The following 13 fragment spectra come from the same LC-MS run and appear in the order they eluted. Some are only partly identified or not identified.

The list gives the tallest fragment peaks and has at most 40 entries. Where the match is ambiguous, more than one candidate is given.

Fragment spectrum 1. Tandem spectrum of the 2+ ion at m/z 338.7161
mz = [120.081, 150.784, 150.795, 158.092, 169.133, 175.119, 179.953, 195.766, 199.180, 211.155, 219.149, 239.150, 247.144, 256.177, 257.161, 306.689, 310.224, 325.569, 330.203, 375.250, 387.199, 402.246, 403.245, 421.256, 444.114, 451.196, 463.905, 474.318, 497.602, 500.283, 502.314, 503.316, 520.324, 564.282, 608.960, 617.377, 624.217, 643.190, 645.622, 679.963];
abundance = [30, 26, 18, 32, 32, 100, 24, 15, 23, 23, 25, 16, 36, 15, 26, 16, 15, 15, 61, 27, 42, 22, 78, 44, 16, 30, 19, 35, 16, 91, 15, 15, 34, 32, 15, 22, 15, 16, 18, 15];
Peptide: no reliable match

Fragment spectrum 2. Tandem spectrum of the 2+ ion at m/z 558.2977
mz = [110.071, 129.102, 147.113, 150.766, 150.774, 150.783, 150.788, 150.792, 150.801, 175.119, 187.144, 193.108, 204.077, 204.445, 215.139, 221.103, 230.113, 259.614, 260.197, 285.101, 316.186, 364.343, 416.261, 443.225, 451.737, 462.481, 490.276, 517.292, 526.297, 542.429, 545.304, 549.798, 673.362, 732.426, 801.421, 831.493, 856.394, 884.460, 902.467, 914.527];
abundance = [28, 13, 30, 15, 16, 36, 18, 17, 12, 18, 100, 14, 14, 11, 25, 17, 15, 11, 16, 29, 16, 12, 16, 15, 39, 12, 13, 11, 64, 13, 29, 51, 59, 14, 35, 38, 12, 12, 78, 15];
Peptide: HM[Oxidation]VAVSTNLK - strong
Modified residues: oxidation on M2
What each peak is: 526.297 [p-CH4SO 2+] | 831.493 [y8] | 147.113 [y1] | 285.101 [b2] | 110.071 [H immonium] | 221.103 [b2-CH4SO] | 260.197 [y2] | 914.527 [y9-CH4SO] | 732.426 [y7] | 490.276 [b5-CH4SO] | 129.102 [y1-H2O] | 856.394 [b8]

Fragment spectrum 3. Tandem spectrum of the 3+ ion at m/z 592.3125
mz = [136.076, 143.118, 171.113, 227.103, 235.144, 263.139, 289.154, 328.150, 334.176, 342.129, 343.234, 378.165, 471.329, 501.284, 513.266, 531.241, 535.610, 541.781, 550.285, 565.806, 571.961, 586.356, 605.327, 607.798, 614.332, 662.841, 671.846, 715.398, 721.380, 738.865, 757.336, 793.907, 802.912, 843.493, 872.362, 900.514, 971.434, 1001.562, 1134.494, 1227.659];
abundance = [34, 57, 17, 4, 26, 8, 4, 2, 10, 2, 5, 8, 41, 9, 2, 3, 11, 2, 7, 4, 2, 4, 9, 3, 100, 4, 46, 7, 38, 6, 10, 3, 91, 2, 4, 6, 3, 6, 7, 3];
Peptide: none found

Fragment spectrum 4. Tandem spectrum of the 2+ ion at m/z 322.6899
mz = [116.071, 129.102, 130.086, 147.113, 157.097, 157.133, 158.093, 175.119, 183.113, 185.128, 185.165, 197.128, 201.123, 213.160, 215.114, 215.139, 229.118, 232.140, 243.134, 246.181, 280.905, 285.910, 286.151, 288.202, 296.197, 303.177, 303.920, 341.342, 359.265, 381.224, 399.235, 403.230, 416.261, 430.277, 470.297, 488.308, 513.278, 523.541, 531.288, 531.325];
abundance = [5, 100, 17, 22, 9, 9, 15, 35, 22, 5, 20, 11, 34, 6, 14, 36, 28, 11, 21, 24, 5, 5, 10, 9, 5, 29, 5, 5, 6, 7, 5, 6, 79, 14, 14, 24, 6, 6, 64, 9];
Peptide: unassigned

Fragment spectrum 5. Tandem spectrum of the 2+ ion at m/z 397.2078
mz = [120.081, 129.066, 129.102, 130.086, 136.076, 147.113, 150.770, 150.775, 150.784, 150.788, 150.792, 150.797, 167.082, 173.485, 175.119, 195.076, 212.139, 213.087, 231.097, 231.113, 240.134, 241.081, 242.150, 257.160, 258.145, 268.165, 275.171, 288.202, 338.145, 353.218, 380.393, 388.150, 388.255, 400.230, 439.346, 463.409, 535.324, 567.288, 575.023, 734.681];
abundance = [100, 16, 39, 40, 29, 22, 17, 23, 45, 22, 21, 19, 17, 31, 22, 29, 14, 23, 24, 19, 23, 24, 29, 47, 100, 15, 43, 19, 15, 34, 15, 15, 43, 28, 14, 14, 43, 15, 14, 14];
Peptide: no peptide assigned

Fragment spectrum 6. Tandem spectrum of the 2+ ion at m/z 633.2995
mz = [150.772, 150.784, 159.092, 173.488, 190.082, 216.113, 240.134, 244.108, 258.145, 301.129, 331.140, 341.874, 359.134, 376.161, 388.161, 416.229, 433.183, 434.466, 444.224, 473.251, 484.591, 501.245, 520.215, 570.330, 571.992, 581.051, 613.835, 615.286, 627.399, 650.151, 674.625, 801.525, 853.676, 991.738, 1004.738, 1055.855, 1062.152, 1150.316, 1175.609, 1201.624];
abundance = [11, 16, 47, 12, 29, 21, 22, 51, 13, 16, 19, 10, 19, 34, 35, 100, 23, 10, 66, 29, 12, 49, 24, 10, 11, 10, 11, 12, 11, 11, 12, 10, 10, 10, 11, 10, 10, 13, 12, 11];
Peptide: no confident match

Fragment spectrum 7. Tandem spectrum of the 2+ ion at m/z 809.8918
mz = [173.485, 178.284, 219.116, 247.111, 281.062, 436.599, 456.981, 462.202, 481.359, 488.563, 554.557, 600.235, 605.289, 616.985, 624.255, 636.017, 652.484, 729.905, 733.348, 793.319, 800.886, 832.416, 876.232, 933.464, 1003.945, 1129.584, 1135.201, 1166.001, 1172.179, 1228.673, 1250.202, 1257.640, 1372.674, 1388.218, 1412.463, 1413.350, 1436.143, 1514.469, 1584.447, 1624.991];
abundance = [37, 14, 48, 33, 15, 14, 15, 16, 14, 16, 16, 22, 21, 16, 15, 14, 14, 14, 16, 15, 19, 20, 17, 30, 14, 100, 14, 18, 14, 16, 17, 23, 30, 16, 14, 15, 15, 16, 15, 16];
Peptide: no peptide assigned

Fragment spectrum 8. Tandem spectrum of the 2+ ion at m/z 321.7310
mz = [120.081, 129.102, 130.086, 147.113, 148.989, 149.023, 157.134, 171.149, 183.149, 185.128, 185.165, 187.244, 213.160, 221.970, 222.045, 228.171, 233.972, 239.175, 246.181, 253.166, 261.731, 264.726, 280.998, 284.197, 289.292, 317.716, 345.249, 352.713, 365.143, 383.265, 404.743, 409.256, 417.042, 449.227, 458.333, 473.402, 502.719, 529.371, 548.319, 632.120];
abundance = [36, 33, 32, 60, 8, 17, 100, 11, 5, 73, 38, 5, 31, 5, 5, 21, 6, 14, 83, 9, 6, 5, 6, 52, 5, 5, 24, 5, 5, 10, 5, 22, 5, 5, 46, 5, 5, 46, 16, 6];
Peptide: no confident match

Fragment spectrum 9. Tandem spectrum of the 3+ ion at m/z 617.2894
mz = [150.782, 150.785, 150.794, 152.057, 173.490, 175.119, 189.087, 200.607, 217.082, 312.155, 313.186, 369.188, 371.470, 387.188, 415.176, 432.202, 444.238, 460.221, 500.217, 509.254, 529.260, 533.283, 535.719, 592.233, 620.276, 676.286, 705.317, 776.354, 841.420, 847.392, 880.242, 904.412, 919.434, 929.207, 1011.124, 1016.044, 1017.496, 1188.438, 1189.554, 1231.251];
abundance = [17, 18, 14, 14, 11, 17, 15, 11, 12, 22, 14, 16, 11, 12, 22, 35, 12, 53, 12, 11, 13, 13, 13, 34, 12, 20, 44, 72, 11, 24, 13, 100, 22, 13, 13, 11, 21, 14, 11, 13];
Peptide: no reliable match

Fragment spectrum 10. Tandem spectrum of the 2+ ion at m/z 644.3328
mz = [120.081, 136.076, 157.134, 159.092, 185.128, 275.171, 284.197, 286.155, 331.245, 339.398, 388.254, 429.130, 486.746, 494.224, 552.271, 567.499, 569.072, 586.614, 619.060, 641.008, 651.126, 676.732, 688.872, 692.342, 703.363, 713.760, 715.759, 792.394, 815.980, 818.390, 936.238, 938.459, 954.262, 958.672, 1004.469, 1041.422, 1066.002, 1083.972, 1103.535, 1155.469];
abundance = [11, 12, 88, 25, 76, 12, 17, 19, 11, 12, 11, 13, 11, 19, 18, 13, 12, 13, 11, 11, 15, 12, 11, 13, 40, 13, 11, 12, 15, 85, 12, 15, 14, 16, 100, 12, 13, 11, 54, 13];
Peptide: no peptide assigned

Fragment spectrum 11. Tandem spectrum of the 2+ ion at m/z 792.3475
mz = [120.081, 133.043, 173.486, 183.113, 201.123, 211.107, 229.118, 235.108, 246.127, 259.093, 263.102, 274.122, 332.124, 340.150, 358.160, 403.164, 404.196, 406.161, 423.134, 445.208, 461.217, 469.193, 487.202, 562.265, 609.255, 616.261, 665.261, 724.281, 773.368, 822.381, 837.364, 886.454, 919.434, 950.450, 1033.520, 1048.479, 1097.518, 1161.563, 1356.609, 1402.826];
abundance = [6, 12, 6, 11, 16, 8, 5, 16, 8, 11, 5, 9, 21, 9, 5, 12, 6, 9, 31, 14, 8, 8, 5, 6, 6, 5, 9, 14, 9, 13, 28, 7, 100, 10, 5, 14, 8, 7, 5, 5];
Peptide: no reliable match

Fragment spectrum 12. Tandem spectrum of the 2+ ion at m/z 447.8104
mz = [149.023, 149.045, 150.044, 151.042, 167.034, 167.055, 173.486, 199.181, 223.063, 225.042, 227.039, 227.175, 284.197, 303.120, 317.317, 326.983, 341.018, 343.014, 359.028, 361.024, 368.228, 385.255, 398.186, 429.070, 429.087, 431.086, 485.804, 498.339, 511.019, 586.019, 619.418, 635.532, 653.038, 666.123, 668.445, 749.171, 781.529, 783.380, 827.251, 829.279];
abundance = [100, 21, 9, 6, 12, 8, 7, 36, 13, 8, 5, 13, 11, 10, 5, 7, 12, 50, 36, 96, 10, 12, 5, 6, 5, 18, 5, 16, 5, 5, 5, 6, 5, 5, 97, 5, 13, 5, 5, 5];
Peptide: LLGLLPIR - strong
Modified residues: none
What each peak is: 668.445 [y6] | 199.181 [a2] | 498.339 [y4] | 781.529 [y7] | 227.175 [b2] | 385.255 [y3] | 284.197 [b3] | 368.228 [y3-NH3]

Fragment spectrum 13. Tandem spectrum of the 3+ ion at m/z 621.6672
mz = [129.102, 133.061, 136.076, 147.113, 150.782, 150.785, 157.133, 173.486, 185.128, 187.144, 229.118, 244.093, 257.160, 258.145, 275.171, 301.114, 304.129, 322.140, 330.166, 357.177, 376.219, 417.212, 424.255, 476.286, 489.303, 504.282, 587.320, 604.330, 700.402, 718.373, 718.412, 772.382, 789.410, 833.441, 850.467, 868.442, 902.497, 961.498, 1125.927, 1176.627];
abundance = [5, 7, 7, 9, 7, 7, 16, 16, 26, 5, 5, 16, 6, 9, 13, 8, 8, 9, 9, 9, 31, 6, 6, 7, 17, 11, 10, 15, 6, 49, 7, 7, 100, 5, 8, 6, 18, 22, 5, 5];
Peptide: LAVGYTLDQIANDITQK - very strong
Modified residues: none
What each peak is: 789.410 [y7] | 718.373 [y6] | 376.219 [y3] | 185.128 [b2] | 961.498 [b9] | 902.497 [y8] | 489.303 [y4] | 244.093 [int(DQ)] | 157.133 [a2] | 604.330 [y5] | 275.171 [y2] | 504.282 [b5] | 587.320 [b6-H2O] | 322.140 [int(GYT)] | 330.166 [int(TLD)] | 258.145 [y2-NH3] | 147.113 [y1] | 357.177 [int(LDQ)] | 301.114 [int(AND)] | 304.129 [int(GYT-H2O)] | 718.412 [b7] | 772.382 [y7-NH3] | 476.286 [a5] | 136.076 [Y immonium] | 700.402 [b7-H2O] | 257.160 [y2-H2O] | 129.102 [y1-H2O] | 833.441 [b8] | 229.118 [int(LD)]

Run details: The sample was sourced from Chlamydomonas reinhardtii. The sample: material: soluble secretome of mating gametes; extract: SDS-PAGE gel slice, tryptic digest. Protease used: trypsin. Spectrometer: Orbitrap Fusion.